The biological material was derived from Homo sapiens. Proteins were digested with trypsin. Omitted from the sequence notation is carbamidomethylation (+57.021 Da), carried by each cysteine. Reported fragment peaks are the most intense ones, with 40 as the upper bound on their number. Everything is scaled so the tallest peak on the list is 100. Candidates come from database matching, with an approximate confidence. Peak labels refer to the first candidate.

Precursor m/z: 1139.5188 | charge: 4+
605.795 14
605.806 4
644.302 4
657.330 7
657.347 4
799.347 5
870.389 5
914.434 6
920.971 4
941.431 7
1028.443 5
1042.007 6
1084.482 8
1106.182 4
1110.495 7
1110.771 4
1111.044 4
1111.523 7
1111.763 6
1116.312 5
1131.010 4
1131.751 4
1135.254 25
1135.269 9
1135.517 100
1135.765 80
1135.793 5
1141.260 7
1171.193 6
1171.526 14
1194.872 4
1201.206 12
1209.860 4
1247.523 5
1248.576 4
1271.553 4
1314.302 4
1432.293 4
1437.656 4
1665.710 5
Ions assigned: none
Ranking: no reliable match
Neutral mass: 4554.046 Da